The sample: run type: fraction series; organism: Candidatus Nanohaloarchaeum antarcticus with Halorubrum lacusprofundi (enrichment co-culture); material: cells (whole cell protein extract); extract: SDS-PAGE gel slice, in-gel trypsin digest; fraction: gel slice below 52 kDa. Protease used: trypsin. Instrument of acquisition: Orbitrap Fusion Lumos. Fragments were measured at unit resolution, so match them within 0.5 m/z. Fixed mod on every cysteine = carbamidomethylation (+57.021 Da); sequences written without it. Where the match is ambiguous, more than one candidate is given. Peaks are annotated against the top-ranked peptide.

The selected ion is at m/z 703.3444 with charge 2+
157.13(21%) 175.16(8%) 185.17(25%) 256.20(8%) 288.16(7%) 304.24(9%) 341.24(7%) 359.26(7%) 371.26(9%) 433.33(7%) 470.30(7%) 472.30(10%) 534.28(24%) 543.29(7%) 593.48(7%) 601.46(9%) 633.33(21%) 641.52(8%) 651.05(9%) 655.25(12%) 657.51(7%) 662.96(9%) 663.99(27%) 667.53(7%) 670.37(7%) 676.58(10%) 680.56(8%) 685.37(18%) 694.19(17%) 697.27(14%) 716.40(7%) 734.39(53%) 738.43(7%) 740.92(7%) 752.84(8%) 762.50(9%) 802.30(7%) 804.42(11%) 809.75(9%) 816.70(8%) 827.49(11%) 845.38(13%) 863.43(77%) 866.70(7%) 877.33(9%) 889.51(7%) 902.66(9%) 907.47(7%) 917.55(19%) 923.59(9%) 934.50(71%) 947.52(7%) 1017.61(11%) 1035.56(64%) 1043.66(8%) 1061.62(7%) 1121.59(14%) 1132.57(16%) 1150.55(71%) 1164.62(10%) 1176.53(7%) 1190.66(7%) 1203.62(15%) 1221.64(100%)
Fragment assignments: 175.16 y1, 304.24 y2, 433.33 y3, 534.28 y4, 633.33 y5, 734.39 y6, 863.43 y7, 934.50 y8, 1035.56 y9, 1150.55 y10, 1221.64 y11, 185.17 b2, 256.20 b3, 371.26 b4, 472.30 b5, 543.29 b6, 716.40 y6-H2O, 845.38 y7-H2O, 1017.61 y9-H2O, 1132.57 y10-H2O, 157.13 a2 or y1-H2O, 1203.62 y11-H2O or a12, 694.19 precursor-H2O^2+
Matches:
1) ALADTAETVTEER | almost certain, 99%
Mods: none
Precursor mass error: +0.7 ppm
Bonds covered: 11 of 12
Measured neutral mass: 1404.674 Da
Residues the ladder does not order: A1-L2